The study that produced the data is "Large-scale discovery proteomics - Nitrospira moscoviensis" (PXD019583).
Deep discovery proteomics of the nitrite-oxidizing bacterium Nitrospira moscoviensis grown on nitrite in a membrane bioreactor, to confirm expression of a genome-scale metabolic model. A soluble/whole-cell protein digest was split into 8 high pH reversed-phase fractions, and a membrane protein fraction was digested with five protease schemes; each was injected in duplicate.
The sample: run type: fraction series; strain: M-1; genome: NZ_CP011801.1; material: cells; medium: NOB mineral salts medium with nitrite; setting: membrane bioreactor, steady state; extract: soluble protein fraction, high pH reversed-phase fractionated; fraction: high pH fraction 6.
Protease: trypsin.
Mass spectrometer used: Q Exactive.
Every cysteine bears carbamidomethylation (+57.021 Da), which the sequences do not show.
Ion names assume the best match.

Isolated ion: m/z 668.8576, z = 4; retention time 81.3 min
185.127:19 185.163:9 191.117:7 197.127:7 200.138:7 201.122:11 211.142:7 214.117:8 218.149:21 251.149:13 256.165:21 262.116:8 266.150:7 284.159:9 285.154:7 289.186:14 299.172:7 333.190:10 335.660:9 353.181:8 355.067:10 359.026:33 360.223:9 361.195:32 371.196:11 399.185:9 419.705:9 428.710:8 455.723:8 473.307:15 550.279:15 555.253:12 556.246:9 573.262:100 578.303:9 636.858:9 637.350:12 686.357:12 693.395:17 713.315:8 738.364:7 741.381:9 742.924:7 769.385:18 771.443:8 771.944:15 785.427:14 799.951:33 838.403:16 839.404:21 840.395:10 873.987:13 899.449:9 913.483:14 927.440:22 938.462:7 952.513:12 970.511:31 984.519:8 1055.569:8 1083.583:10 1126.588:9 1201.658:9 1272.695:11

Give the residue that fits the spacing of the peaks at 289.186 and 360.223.
A difference of 71.037 is observed; it matches alanine (A), residue mass 71.037.

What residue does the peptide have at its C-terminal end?
Lysine, i.e. K.

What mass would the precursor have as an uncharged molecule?
The neutral mass is 2671.401 Da, from (m/z − 1.00728) × 4.

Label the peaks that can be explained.
mz,ion
218.15,y2 +AK
289.19,y3 +A
360.22,y4 +A
473.31,y5 +L
1201.66,y11
1272.70,y12 +A
636.86,y12^2
693.40,y13^2 +I
742.92,y14^2 +V
771.44,y15^2 +G
799.95,y16^2 +G
952.51,y19^2 +SAF
573.26,b5
335.66,b6^2 +P
769.39,b7 +V
428.71,b8^2 +S
927.44,b9 +A
200.14,y2-H2O
201.12,y2-NH3
555.25,b5-H2O
556.25,b5-NH3
838.40,b8-H2O
839.40,b8-NH3
419.71,b8-H2O^2
455.72,b9-NH3^2
984.52,b19-H2O^2
741.38,a7
899.45,a9
185.13,internal IA
197.13,internal PV
214.12,internal GGV
256.17,internal LAA
262.12,internal FN
266.15,internal PVS-H2O
284.16,internal PVS
399.19,internal DPVS

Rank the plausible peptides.
ARETDPVSAFGGVIAFNRPVDLAAAK
Confidence: very high

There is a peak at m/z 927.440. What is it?
That's b9 at m/z 927.440, in other words the first 9 residues (ARETDPVSA), charge 1+.

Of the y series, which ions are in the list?
y2, y3, y4, y5, y11, y12, y13, y14, y15, y16 and y19.

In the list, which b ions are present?
b5, b6, b7, b8 and b9.